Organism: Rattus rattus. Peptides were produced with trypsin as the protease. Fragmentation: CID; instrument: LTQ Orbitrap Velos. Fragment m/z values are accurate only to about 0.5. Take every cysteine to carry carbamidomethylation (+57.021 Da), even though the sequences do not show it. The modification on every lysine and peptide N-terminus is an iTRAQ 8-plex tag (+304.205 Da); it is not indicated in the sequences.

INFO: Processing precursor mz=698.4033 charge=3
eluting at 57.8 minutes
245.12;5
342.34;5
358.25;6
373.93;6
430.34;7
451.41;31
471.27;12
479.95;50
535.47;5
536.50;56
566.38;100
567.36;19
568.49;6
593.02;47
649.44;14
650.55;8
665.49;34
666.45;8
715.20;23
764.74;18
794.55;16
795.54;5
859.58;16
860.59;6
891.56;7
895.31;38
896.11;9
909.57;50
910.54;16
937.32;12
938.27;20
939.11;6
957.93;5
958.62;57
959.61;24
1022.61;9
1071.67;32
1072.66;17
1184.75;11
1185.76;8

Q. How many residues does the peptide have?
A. It has 13 residues.

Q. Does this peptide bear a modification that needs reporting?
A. The answer is no.

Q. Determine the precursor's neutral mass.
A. First m/z − 1.00728, then × 3: 2092.188 Da.

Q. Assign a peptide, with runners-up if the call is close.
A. TENPLVLIDEVDK (prob. 0.99)

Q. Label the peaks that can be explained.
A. 373.93 b4++, 430.34 b5++, 451.41 y1, 479.95 b6++, 535.47 b2, 536.50 b7++, 566.38 y2, 567.36 y2 iso1, 593.02 b8++, 649.44 b3, 665.49 y3, 666.45 y3 iso1, 715.20 b10++, 764.74 b11++, 794.55 y4, 795.54 y4 iso1, 859.58 b5, 860.59 b5 iso1, 891.56 y5-H2O, 909.57 y5, 910.54 y5 iso1, 958.62 b6, 959.61 b6 iso1, 1022.61 y6, 1071.67 b7, 1072.66 b7 iso1, 1184.75 b8, 1185.76 b8 iso1

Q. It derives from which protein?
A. Lon protease homolog, mitochondrial (Lonp1, Q924S5, Rattus norvegicus), residues 572 to 584.

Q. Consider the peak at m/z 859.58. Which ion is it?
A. At m/z 859.58 the ion is b5, which denotes the first 5 residues (TENPL), charge 1+.